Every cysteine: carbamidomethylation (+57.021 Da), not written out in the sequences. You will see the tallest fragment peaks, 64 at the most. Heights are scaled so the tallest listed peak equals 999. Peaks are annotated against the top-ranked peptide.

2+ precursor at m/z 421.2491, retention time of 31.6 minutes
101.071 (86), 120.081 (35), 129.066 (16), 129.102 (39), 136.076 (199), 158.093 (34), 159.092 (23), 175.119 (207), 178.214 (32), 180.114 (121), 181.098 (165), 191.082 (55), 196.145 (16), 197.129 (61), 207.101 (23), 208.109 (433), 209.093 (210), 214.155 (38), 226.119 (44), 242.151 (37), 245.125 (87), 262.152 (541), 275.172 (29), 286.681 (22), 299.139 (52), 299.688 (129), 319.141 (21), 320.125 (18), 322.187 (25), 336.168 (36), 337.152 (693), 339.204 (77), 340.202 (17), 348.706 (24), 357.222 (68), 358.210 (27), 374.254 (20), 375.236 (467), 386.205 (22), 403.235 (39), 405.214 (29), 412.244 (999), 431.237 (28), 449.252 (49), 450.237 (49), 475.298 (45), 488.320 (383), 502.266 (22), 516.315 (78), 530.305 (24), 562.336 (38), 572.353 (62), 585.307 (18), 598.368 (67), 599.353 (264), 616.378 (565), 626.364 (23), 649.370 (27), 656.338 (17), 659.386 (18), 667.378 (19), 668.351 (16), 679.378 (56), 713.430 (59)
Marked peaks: 175.12 is y1 +R, 262.15 is y2 +S, 375.24 is y3 +I, 488.32 is y4 +L, 616.38 is y5 +Q, 713.43 is y6 +P, 357.22 is y6 2+, 226.12 is b2 +QP, 667.38 is b6, 158.09 is y1-NH3, 245.13 is y2-NH3, 358.21 is y3-NH3, 598.37 is y5-H2O, 599.35 is y5-NH3, 299.69 is y5-H2O 2+, 348.71 is y6-NH3 2+, 208.11 is b2-H2O, 209.09 is b2-NH3, 336.17 is b3-H2O, 337.15 is b3-NH3, 449.25 is b4-H2O, 450.24 is b4-NH3, 562.34 is b5-H2O, 649.37 is b6-H2O, 101.07 is a1, 412.24 is prec-H2O 2+, 214.16 is internal QL-CO, 242.15 is internal QL, 339.20 is internal PQL
First choice: QPQLISR
Confidence: 99%
Chemical formula: C36H64N12O11 | Share of listed intensity explained: 79% | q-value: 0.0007

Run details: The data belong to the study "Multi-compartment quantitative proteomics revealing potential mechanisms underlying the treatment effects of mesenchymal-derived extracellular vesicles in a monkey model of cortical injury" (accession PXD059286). The sample analysed here came from Macaca mulatta. Sample details: material: depleted plasma; health: cortical injury of primary motor cortex; time: 14 days after injury (before second infusion). Cleaved with trypsin. Spectra were recorded on Orbitrap Fusion Lumos using HCD fragmentation.